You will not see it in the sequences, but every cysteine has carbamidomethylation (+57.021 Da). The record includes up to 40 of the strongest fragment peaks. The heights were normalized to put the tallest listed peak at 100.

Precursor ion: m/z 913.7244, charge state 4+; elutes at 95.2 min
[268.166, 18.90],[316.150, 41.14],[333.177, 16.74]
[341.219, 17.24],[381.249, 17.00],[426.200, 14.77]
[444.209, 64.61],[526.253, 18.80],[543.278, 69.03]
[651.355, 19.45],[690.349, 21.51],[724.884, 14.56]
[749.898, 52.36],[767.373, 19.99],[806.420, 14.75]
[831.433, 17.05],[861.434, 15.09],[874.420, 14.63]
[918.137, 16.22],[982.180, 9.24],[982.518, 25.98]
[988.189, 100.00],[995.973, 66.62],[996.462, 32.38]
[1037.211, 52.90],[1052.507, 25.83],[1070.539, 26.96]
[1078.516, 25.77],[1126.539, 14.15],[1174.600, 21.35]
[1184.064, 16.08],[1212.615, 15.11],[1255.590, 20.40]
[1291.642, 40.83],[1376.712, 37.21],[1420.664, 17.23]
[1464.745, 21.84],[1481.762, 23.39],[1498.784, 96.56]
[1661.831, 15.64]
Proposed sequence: SDLQVFPIGLGTNAVGGHNLYPNLNEETGKELVR
Confidence in the match: 90%
Not ruled out: none close
Molecular formula: C161H255N45O52
Explained intensity: 68%
Protein match: Aldo-keto reductase IolS (iolS, P46336)
Species: Bacillus subtilis
Neutral mass: 3650.868 Da
Annotation:
* 268.166 = y7 3+
* 316.150 = b3
* 341.219 = int LQV
* 381.249 = int PIGL
* 426.200 = b4-H2O
* 444.209 = b4
* 526.253 = b5-NH3
* 543.278 = b5
* 690.349 = b6
* 749.898 = y13 2+
* 831.433 = y14 2+
* 861.434 = y24 3+
* 918.137 = y26 3+
* 988.189 = y28 3+
* 1037.211 = y29 3+
* 1070.539 = y19 2+
* 1174.600 = y10
* 1212.615 = y22 2+
* 1291.642 = y24 2+
* 1376.712 = y26 2+
* 1481.762 = y28 2+
* 1498.784 = y13
* 1661.831 = y14

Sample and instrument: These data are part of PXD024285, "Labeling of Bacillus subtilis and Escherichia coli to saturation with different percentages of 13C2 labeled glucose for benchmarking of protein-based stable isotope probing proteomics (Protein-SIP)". Species listed for the study: Escherichia coli and Bacillus subtilis subsp. subtilis 6051-HGW. Digestion of the proteins employed trypsin. Spectra were acquired by HCD fragmentation; the instrument was Q Exactive Plus.